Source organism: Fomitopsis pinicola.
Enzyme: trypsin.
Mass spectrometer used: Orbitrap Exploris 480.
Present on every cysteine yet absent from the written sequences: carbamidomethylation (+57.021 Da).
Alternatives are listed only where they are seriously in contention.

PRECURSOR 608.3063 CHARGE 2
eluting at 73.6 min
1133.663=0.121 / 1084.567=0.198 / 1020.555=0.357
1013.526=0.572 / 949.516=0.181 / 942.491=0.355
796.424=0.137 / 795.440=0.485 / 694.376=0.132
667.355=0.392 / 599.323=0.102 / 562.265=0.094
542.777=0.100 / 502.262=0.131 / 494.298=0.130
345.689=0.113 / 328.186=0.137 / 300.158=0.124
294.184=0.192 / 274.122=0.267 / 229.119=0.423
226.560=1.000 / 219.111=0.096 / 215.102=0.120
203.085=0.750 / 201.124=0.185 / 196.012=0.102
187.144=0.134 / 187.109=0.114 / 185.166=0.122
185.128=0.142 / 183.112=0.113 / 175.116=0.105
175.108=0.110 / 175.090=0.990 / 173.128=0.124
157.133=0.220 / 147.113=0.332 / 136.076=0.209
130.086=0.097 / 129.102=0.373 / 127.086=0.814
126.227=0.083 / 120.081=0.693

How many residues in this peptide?
The peptide has 11 residues.

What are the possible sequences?
AMAFTAESIFK [99%]

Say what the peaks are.
120.081 is Imm-F, 129.102 is y1-18, 130.086 is y1-17, 147.113 is y1, 173.128 is internal SI-28, 175.090 is a2, 183.112 is internal SI-18, 201.124 is internal SI, 203.085 is b2, 219.111 is internal AF, 274.122 is b3, 294.184 is y2, 494.298 is y4, 694.376 is y6, 942.491 is y8, 1013.526 is y9

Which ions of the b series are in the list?
b2 and b3.

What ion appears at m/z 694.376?
What appears at m/z 694.376 is y6, namely the last 6 residues (AESIFK), charge 1+.

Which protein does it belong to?
Eukaryotic translation initiation factor 3 subunit C (NIP1, S8FND6, Fomitopsis schrenkii), residues 236 to 246.